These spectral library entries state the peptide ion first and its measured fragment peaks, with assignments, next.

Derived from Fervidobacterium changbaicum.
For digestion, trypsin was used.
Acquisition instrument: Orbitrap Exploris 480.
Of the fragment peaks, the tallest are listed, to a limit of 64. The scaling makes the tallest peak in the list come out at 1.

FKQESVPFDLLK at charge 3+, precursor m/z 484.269
120.081 <0.67> [F immonium]
129.102 <0.44> [y1-H2O]
130.086 <0.17> [y1-NH3]
136.075 <0.25>
141.102 <0.07>
147.113 <0.33> [y1]
159.113 <0.09>
185.165 <0.10>
199.181 <0.06>
201.123 <0.64> [internal DL-CO]
217.133 <0.20> [internal PF-CO]
226.529 <0.10>
226.561 <0.60>
229.119 <0.11> [internal DL]
229.155 <0.26>
245.130 <0.12> [internal PF]
258.109 <0.08> [internal QE]
260.197 <0.12> [y2]
263.102 <0.06> [internal FD]
276.168 <0.08> [b2]
280.165 <0.05>
287.653 <0.06>
288.143 <0.05>
296.657 <0.07>
301.651 <0.07> [b5-H2O++]
310.655 <0.09> [b5++]
312.193 <0.06>
313.187 <0.05>
327.129 <0.12> [internal QES-H2O]
337.187 <0.07>
337.681 <0.10>
345.141 <0.09> [internal QES]
346.192 <0.13>
348.192 <0.06>
360.155 <0.88> [internal PFD]
366.718 <0.62> [y6++]
373.281 <0.12> [y3]
376.185 <0.10> [internal FDL]
379.203 <0.08>
389.237 <0.05>
445.246 <0.21>
446.244 <0.08>
455.234 <0.06>
456.220 <0.09>
470.297 <0.06> [y4-H2O]
471.296 <0.09>
473.239 <0.64> [b8-H2O++]
488.312 <0.18> [y4]
501.230 <0.07>
558.333 <0.14>
574.356 <0.05>
585.269 <0.07>
586.321 <0.11> [internal PFDLL]
602.288 <0.21> [b5-H2O]
620.301 <0.19> [b5]
635.374 <0.29> [y5]
660.342 <0.07>
719.381 <0.11>
732.428 <1.00> [y6]
732.588 <0.06>
737.422 <0.22>
757.399 <0.09>
765.434 <0.07>
878.532 <0.06>
Match confidence: almost certain, 99%

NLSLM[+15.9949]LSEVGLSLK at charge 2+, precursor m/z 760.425
120.081 <0.33>
129.102 <0.38> [y1-H2O]
133.064 <0.24>
133.076 <0.10>
136.076 <0.34>
143.118 <0.19>
147.113 <0.25> [y1]
155.118 <0.11>
173.129 <0.23>
183.113 <0.16>
183.150 <0.29>
187.072 <0.10>
187.108 <0.11>
200.139 <1.00> [a2]
201.123 <0.26>
207.112 <0.30>
211.143 <0.18>
215.104 <0.11>
215.140 <0.11>
219.135 <0.13>
226.119 <0.17>
226.535 <0.67>
226.567 <0.97>
228.134 <0.66> [b2]
229.129 <0.10>
229.154 <0.78>
240.137 <0.11>
242.150 <0.12>
243.108 <0.13>
260.198 <0.16> [y2]
268.165 <0.10>
296.158 <0.09>
296.197 <0.16>
297.155 <0.31> [b3-H2O]
315.166 <0.14> [b3]
344.142 <0.16>
347.227 <0.16> [y3]
365.221 <0.16>
389.262 <0.13>
389.320 <0.10>
410.228 <0.10>
464.290 <0.14>
500.250 <0.19>
502.302 <0.18>
517.335 <0.34> [y5]
526.387 <0.10>
530.209 <0.16>
613.321 <0.13>
616.405 <0.20> [y6]
644.313 <0.12>
742.383 <0.19>
745.445 <0.13> [y7]
801.379 <0.11>
831.414 <0.11>
832.482 <0.43> [y8]
833.472 <0.22>
945.558 <0.41> [y9]
1028.587 <0.15>
1092.591 <0.30> [y10]
1093.611 <0.15>
1141.688 <0.12> [y11-CH4SO]
1228.703 <0.30>
1262.537 <0.22>
1292.717 <0.29> [y12]
Match confidence: almost certain, 99%

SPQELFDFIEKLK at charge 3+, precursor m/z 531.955
120.080 <1.00> [F immonium]
123.264 <0.05>
129.102 <0.21> [y1-H2O]
133.065 <0.10>
134.398 <0.05>
147.217 <0.05>
157.097 <0.15> [a2]
157.872 <0.05>
175.118 <0.06>
185.091 <0.09> [b2]
187.143 <0.26>
197.128 <0.15>
215.139 <0.51>
225.126 <0.05>
226.120 <0.09>
226.531 <0.17>
226.561 <0.90>
233.166 <0.11>
240.134 <0.10>
242.283 <0.22>
243.132 <0.20>
243.286 <0.26>
260.196 <0.10> [y2]
263.102 <0.11>
327.192 <0.10>
388.294 <0.11> [y3]
403.234 <0.07>
442.194 <0.13> [b4]
448.252 <0.13>
499.323 <0.06> [y4-H2O]
504.796 <0.17>
516.314 <0.11>
517.335 <0.34> [y4]
546.301 <0.07>
555.274 <0.15> [b5]
560.309 <0.09>
569.316 <0.12>
630.419 <0.13> [y5]
653.378 <0.14>
730.338 <0.09> [internal PQELFD]
777.484 <0.11> [y6]
782.412 <0.17>
817.375 <0.12> [b7]
892.522 <0.14> [y7]
895.500 <0.17>
1008.586 <0.09>
1039.581 <0.09> [y8]
1137.620 <0.12>
Match confidence: almost certain, 99%

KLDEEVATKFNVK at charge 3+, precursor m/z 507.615
120.081 <0.15> [F immonium]
129.102 <1.00> [y1-H2O]
130.086 <0.25> [y1-NH3]
136.076 <0.53>
147.113 <0.35> [y1]
175.087 <0.05>
175.119 <0.11>
178.054 <0.07>
180.102 <0.12>
183.113 <0.06>
197.165 <0.06>
201.123 <0.54>
203.128 <0.09>
217.081 <0.05>
226.559 <0.35>
229.118 <0.15>
230.149 <0.04>
233.128 <0.13>
237.124 <0.06>
245.077 <0.08>
246.182 <0.06> [y2]
248.160 <0.06>
249.159 <0.28>
261.126 <0.12>
262.121 <0.06>
358.159 <0.05> [internal LDE]
360.222 <0.05> [y3]
361.184 <0.05>
368.723 <0.05> [y6++]
374.119 <0.10> [internal DEE]
404.242 <0.05> [y7++]
414.537 <0.05>
449.238 <0.05>
454.276 <0.05>
473.187 <0.05> [internal DEEV]
487.202 <0.04> [internal LDEE]
491.245 <0.07>
501.940 <0.09> [prec-NH3+++]
517.272 <0.05>
518.274 <0.12>
572.780 <0.12>
598.272 <0.08> [b5-NH3]
615.299 <0.15> [b5]
621.299 <0.16>
635.391 <0.09> [y5]
640.325 <0.10> [y11++]
661.359 <0.07>
681.341 <0.10>
682.342 <0.16>
686.362 <0.05>
696.342 <0.05>
696.872 <0.05> [y12++]
697.367 <0.11>
714.368 <0.12> [b6]
736.436 <0.20> [y6]
782.384 <0.07>
783.388 <0.22>
784.391 <0.34>
792.375 <0.06>
793.371 <0.07>
807.474 <0.24> [y7]
906.538 <0.06> [y8]
981.480 <0.04>
1035.582 <0.05> [y9]
Match confidence: almost certain, 99%

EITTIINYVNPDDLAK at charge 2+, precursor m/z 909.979
120.081 <0.27>
128.964 <0.09>
133.043 <0.20>
136.075 <0.20> [Y immonium]
167.081 <0.13>
175.119 <0.25>
183.149 <0.39>
185.092 <0.24>
197.126 <0.11>
211.144 <0.35>
215.139 <0.73> [a2]
226.533 <0.53>
226.565 <0.94>
228.135 <0.13> [internal IN]
229.154 <0.30>
243.134 <0.46> [b2]
258.090 <0.16>
260.107 <0.09>
272.069 <0.20>
276.914 <0.09>
294.179 <0.11>
295.463 <0.09>
298.174 <0.31>
326.171 <0.29> [b3-H2O]
328.112 <0.18> [internal PDD]
380.765 <0.11>
391.198 <0.38> [internal INY]
409.205 <0.52>
427.216 <0.94> [b4-H2O]
445.231 <0.18> [b4]
522.289 <0.23>
531.265 <0.16>
540.301 <0.45> [b5-H2O]
658.339 <1.00> [y6]
755.365 <0.12> [y7-NH3]
772.380 <0.60> [y7]
773.372 <0.18>
792.375 <0.16>
871.449 <0.49> [y8]
1034.520 <0.48> [y9]
1035.505 <0.23>
1132.552 <0.14>
1148.554 <0.71> [y10]
1261.635 <0.90> [y11]
1315.632 <0.13>
1451.655 <0.25>
Match confidence: almost certain, 99%